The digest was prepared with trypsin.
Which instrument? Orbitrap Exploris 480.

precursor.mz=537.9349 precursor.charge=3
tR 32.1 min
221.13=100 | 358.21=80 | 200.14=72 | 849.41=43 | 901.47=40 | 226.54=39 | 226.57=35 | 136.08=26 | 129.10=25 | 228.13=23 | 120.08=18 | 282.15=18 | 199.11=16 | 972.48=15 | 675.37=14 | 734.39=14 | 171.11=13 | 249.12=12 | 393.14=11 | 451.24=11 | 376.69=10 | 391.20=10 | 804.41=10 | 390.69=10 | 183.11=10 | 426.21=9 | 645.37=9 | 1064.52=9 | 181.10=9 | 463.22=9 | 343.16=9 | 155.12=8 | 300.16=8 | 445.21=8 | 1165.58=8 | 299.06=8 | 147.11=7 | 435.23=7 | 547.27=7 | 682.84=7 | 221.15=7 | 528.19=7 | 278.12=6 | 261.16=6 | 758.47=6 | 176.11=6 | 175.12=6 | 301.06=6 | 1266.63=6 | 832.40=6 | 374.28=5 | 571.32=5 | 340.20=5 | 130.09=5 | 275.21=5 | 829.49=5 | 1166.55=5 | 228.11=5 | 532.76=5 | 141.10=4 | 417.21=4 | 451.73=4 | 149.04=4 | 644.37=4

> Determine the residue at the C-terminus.
K = lysine.

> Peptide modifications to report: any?
No, none.

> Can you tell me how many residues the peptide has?
The peptide has 14 residues.

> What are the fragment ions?
221.13 a2+; 901.47 y8+; 136.08 immonium Y; 129.10 y1-H2O+; 120.08 immonium F; 282.15 PTT-H2O internal; 675.37 y6+; 249.12 b2+; 451.24 y8++; 804.41 y7+; 1064.52 y9+; 463.22 PTTY internal; 300.16 PTT internal; 1165.58 y10+; 147.11 y1+; 528.19 PEGED internal; 1266.63 y11+; 374.28 y3+; 130.09 y1-NH3+; 275.21 y2+; 532.76 y9++

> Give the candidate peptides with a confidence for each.
TFPTTYPEGEDVKK
Est. probability: 99%
Other possibilities: none
Probably co-isolated: NLDYNVPGGK, charge 2, m/z 538.77; its peaks: 228.13 b2+; 261.16 y3+; 343.16 b3+; 358.21 y4+; 571.32 y6+; 734.39 y7+; 849.41 y8+